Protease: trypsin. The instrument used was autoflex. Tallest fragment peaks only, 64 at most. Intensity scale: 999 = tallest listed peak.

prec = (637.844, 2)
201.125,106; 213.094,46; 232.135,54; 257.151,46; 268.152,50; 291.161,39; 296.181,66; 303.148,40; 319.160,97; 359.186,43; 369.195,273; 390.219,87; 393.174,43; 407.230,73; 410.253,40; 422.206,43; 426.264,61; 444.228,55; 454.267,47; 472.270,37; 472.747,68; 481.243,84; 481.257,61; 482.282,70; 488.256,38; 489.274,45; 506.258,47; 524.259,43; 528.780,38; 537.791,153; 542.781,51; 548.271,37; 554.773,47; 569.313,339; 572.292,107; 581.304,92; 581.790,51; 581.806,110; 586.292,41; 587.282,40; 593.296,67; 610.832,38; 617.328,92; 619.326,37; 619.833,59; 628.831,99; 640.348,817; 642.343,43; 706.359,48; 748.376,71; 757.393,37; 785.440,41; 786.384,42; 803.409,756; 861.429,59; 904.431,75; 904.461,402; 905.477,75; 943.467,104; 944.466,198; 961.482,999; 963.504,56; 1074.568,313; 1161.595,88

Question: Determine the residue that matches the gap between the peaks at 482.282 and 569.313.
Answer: The spacing comes out at 87.031. That corresponds to serine (S), residue mass 87.032.

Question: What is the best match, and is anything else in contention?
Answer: LSLGTYASLHGR (confidence 99%)

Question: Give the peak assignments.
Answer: b2 (201.13); y3 (369.20); internal GTYA (393.17); y8-NH3^2 (444.23); b5-H2O (454.27); b5 (472.27); y9^2 (481.24); y4 (482.28); y10-H2O^2 (528.78); y10^2 (537.79); y5 (569.31); y11-H2O^2 (572.29); y11^2 (581.30); y11^2 13C (581.81); b6-H2O (617.33); p-H2O^2 (628.83); y6 (640.35); y7-NH3 (786.38); y7 (803.41); y8 (904.46); y9-H2O (943.47); y9-NH3 (944.47); y9 (961.48); y10 (1074.57); y11 (1161.60)

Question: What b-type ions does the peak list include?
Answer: b2 and b5.